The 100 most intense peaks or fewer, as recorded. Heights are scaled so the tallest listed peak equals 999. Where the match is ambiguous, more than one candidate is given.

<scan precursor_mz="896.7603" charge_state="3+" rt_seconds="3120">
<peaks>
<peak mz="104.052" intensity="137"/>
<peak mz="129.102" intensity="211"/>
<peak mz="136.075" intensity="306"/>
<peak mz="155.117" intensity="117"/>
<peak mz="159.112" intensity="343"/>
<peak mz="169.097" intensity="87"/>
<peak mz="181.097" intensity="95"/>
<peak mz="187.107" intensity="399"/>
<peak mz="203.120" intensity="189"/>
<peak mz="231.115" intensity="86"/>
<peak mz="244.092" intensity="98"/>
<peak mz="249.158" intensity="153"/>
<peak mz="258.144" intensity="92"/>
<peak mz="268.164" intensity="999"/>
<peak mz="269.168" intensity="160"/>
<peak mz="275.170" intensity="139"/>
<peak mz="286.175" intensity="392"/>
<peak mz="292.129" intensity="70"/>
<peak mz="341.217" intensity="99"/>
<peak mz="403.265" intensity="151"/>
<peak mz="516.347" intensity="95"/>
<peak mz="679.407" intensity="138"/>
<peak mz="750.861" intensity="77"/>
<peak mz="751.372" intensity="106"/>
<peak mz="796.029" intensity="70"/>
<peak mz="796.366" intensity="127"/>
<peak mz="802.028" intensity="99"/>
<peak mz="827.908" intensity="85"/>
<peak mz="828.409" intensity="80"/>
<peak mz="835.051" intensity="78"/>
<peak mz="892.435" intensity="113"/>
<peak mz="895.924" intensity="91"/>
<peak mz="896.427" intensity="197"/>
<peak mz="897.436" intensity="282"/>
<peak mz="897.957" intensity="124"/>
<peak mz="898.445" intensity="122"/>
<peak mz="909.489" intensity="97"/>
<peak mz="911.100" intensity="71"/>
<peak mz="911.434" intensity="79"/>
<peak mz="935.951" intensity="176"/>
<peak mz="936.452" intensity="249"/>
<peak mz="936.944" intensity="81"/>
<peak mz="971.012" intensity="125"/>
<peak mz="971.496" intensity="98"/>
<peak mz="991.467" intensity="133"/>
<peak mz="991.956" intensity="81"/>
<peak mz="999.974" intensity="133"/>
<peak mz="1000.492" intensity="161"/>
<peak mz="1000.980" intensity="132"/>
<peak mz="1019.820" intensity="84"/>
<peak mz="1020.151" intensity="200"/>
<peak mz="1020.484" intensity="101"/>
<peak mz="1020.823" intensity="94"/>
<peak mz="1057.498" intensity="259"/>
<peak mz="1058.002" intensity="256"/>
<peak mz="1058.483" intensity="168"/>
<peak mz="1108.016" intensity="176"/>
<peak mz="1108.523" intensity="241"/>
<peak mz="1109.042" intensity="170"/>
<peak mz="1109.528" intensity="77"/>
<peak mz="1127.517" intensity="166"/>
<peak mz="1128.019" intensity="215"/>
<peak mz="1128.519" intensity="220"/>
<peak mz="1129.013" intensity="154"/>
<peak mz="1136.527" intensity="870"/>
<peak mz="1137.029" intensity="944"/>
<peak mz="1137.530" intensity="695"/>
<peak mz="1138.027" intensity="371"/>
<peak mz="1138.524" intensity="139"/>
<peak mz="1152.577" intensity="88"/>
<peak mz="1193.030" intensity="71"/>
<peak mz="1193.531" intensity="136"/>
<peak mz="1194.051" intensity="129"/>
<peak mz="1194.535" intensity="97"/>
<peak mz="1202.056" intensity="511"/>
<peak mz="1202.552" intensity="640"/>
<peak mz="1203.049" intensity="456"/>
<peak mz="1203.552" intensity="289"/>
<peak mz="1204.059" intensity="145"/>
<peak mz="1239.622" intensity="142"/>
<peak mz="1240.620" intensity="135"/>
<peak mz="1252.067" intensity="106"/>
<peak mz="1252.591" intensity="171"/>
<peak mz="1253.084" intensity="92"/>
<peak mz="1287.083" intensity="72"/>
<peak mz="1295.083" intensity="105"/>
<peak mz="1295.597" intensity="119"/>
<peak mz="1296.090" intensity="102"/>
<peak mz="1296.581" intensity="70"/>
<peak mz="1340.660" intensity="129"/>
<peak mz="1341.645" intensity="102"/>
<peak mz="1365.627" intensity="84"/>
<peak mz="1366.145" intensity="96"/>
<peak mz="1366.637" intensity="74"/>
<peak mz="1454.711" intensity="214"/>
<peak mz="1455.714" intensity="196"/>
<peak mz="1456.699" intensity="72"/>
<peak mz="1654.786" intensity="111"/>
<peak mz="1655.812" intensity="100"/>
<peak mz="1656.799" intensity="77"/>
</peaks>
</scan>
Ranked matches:
  VSVMGTDQSESINTSNETEYLKQK - 0.99
Modifications: none; Mass error: -0.2 ppm; Taxon: Homo sapiens
Identified fragments:
268.164,b3-H2O
1137.029,y20^2+ isotope
1136.527,y20^2+
1137.530,y20^2+ 2nd isotope
1202.552,y21^2+ isotope
1202.056,y21^2+
1203.049,y21^2+ 2nd isotope
187.107,b2
286.175,b3
1138.027,y20^2+ 3rd isotope
159.112,a2
136.075,Y immonium
1203.552,y21^2+ 3rd isotope
1057.498,y18^2+
1058.002,y18^2+ isotope
936.452,y16^2+ isotope
1108.523,y19^2+ isotope
1128.519,y20-H2O^2+ 2nd isotope
1128.019,y20-H2O^2+ isotope
1454.711,y12
129.102,y1-H2O
1455.714,y12 isotope
203.120,internal VM-CO
1108.016,y19^2+
935.951,y16^2+
1127.517,y20-H2O^2+
269.168,b3-H2O isotope
1129.013,y20-H2O^2+ 3rd isotope
403.265,y3
1239.622,y10
275.170,y2
679.407,y5
104.052,M immonium
1193.531,y21-NH3^2+
1240.620,y10 isotope
999.974,y17^2+
991.467,y17-NH3^2+
1340.660,y11
892.435,y15^2+
1654.786,y14
1295.083,y23^2+
244.092,internal DQ
909.489,y7
516.347,y4
258.144,y2-NH3
1152.577,y9
169.097,b2-H2O
231.115,internal VM
827.908,y14^2+
828.409,y14^2+ isotope
1193.030,y21-H2O^2+

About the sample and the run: The origin of the sample is Homo sapiens. Sample conditions: extract: whole proteome; method: triplex SILAC (light/medium/heavy), basic reversed-phase fractionation, Q Exactive; silac mix: light lenalidomide 1 uM, medium lenalidomide 10 uM, heavy DMSO; fraction: 20. Protease for the digest: trypsin. MS/MS fragmentation: HCD.